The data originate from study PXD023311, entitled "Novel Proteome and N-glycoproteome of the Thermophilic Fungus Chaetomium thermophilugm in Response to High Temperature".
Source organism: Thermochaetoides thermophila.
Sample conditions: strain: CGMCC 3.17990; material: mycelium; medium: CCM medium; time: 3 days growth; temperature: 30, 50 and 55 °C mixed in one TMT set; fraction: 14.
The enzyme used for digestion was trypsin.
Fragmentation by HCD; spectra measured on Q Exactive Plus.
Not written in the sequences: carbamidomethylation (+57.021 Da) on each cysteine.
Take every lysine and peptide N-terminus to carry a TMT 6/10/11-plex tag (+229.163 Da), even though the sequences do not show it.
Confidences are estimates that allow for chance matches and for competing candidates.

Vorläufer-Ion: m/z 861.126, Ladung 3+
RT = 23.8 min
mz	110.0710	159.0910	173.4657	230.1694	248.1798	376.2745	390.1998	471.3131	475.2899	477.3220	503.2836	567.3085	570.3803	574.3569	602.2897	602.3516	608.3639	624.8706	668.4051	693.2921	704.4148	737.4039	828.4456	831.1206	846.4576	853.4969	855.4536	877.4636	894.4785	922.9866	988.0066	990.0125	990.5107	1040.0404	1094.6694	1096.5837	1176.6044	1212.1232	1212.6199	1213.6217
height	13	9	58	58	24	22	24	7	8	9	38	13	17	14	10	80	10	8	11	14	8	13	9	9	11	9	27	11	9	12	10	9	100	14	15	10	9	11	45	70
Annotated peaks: 376.2745: y1, 477.3220: y2, 608.3639: y3, 737.4039: y4, 1094.6694: y5, 668.4051: y7(2+), 877.4636: y10(2+), 990.5107: y12(2+), 1040.0404: y13(2+), 1096.5837: y14(2+), 390.1998: b1, 503.2836: b2, 602.3516: b3, 828.4456: b5, 922.9866: b11(2+), 475.2899: a2, 574.3569: a3, 855.4536: prec-17(3+), 230.1694: cleaved tag
Hits:
* CLVPECEEQIKEMTK, confident, 99%
Modifications: only the fixed ones
Backbone bonds with an ion: 10 of 14
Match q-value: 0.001
Protein match: proline--tRNA ligase (CTHT_0036140, G0S7A3)
Residues: 473-487
Observed mass: 2580.356 Da
Residues the ladder does not order: P4-E5, C6-E8, Q9-I10